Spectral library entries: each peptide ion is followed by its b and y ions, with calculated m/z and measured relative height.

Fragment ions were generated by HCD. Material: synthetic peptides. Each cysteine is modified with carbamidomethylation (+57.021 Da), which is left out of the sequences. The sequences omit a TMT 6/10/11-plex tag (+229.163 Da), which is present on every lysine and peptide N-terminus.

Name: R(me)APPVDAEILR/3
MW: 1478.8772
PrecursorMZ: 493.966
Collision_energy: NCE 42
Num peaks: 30
175.119 100 y1
200.647 49 b1++
236.166 9 b2++
284.692 40 b3++
288.203 15 y2
301.187 51 y5++
333.218 58 b4++
382.753 9 b5++
400.287 23 b1
401.287 29 y3
440.266 100 b6++
456.761 3 y8++
471.324 8 b2
475.785 21 b7++
505.287 8 y9++
530.330 19 y4
540.306 60 b8++
596.848 6 b9++
601.367 53 y5
653.390 2 b10++
665.430 2 b4
716.394 48 y6
764.498 2 b5
815.462 13 y7
879.525 9 b6
912.515 14 y8
950.562 3 b7
1009.568 7 y9
1079.605 9 b8
1080.605 3 y10

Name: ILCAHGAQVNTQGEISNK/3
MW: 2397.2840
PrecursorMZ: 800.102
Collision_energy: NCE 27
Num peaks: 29
376.276 34 y1
412.736 10 b5++
441.247 23 b6++
476.765 38 b7++
490.319 20 y2
540.795 100 b8++
577.351 82 y3
590.329 67 b9++
647.350 52 b10++
687.406 14 b4
690.435 35 y4
697.874 43 b11++
761.904 43 b12++
790.414 22 b13++
819.477 19 y5
824.465 23 b5
854.936 58 b14++
856.450 9 y14++
876.499 66 y6
881.486 10 b6
911.478 24 b15++
952.524 8 b7
954.994 6 b16++
1004.557 23 y7
1028.526 6 y17++
1080.582 12 b8
1105.605 27 y8
1219.648 22 y9
1318.716 12 y10

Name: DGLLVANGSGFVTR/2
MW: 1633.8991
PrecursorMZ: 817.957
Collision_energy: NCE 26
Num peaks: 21
175.119 52 y1
276.167 9 y2
345.197 100 b1
375.235 5 y3
402.219 21 b2
515.303 72 b3
579.325 8 y5
628.387 90 b4
666.357 5 y6
723.378 23 y7
727.455 85 b5
798.492 36 b6
837.421 29 y8
908.458 80 y9
912.535 20 b7
969.557 8 b8
1007.527 58 y10
1056.589 10 b9
1120.611 47 y11
1260.679 15 b11
1290.716 59 y13

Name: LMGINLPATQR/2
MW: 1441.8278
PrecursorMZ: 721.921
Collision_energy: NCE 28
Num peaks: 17
175.119 47 y1
303.178 9 y2
343.254 100 b1
404.225 6 y3
474.295 47 b2
531.316 20 b3
572.315 39 y5
644.400 23 b4
685.399 12 y6
758.443 33 b5
799.442 26 y7
871.527 63 b6
912.526 5 y8
969.548 34 y9
1039.617 10 b8
1100.588 46 y10
1268.723 10 b10

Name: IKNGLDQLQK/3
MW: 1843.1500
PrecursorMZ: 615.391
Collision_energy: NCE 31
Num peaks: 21
309.213 2 y3++
343.254 5 b1
350.760 5 b2++
376.276 19 y1
407.781 4 b3++
436.292 5 b4++
487.298 3 y6++
492.834 17 b5++
504.334 28 y2
550.347 100 b6++
614.377 31 b7++
617.418 12 y3
670.919 25 b8++
734.948 12 b9++
745.477 38 y4
751.459 9 y9++
860.504 12 y5
984.661 2 b5
1030.609 2 y7
1099.688 5 b6
1144.652 3 y8

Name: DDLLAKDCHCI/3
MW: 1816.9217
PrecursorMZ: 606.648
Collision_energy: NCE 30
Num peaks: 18
292.133 37 y2
345.197 5 b1
429.191 9 y3
460.224 14 b2
531.257 3 y6++
557.847 21 b6++
566.776 5 y7++
573.308 12 b3
589.222 17 y4
615.361 100 b7++
623.318 3 y8++
679.860 8 y9++
686.392 6 b4
695.376 52 b8++
704.249 3 y5
737.373 2 y10++
757.429 3 b5
763.906 43 b9++